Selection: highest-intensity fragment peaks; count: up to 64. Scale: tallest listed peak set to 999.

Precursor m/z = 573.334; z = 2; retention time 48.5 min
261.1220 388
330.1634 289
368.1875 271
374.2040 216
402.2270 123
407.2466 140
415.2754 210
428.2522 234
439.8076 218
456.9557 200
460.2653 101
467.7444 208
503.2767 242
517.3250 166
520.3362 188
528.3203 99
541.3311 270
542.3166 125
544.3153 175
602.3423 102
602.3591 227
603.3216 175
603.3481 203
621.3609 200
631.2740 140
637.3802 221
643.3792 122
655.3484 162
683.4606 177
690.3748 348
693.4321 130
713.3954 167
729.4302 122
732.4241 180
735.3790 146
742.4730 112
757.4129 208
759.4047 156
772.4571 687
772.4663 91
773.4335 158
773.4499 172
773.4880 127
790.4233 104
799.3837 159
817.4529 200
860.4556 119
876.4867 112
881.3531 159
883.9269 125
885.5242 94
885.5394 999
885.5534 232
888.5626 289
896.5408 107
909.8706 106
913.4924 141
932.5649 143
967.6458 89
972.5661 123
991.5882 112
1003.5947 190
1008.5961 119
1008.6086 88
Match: M(+15.99)ILGLVDQLK
Confidence: very likely
Modified residues: oxidation on M1
Molecular formula: C51H92N12O15S
Calculated monoisotopic mass: 1144.6526 Da
Cleavages seen: 4 of 9
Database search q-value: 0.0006
Source protein: Thiol:disulfide interchange protein DsbD (NEF87_001335, A0ABY6HNR5)
Residues: 110-119
Protein's organism: Candidatus Lokiarchaeum
Residues the ladder does not order: M1-I2, G4-L5, D7-K10
Fragment annotation: y4 (503.2767), y5 (602.3591), y7 (772.4571), y8 (885.5394), b2 (261.1220), b3 (374.2040), b5 (544.3153), b6 (643.3792), precursor-64^2+ (541.3311)

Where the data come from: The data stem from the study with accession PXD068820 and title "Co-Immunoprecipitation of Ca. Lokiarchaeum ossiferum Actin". Species: Candidatus Lokiarchaeum ossiferum. Sample conditions: material: formaldehyde-crosslinked cell lysate; treatment: anti-Lokiactin antibody pull-down; extract: immunoprecipitation, on-bead digest. The sample was digested using trypsin. Instrument = timsTOF HT.